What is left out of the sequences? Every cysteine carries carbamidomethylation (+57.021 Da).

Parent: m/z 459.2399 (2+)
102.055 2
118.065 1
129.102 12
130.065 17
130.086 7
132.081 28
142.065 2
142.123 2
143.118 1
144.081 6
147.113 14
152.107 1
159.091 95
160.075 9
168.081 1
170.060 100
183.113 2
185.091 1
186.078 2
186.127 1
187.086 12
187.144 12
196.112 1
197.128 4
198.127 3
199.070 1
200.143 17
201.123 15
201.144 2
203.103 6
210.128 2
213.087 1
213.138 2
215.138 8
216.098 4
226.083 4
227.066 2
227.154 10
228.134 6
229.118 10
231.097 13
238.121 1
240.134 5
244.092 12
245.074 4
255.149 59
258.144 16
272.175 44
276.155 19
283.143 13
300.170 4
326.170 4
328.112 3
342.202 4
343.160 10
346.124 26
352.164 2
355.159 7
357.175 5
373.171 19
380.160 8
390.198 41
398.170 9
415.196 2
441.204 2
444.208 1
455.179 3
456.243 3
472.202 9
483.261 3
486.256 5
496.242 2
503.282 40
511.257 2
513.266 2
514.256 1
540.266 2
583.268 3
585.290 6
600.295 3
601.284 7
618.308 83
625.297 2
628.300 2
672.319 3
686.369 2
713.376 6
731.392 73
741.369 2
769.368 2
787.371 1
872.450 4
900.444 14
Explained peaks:
y1 +K: 147.113
y2 +E: 276.155
y3 +N: 390.198
y4 +I: 503.282
y5 +D: 618.308
y6 +L: 731.392
b2 +WL: 300.170
b3 +D: 415.196
y1-H2O: 129.102
y1-NH3: 130.086
y2-H2O: 258.144
y3-NH3: 373.171
y4-NH3: 486.256
y5-H2O: 600.295
y5-NH3: 601.284
y6-H2O: 713.376
b5-NH3: 625.297
a2: 272.175
int. LD-CO: 201.123
int. NE-CO: 216.098
int. NE-H2O: 226.083
int. IN: 228.134
int. LD: 229.118
int. NE: 244.092
int. LDI: 342.202
int. DIN: 343.160
int. INE: 357.175
int. LDIN: 456.243
int. DINE: 472.202
immonium E: 102.055
immonium W: 159.091
Proposed sequence: WLDINEK
Assignment confidence: near certain
Mods: none | Monoisotopic mass: 916.4654 Da | Precursor mass error: -0.2 ppm | Share of listed intensity explained: 55% | Bonds covered: 6 of 6 | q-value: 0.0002

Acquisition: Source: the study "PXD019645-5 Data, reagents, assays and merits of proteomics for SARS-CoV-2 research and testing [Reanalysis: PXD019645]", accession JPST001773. Protease: trypsin. Instrument used: Orbitrap Fusion Lumos.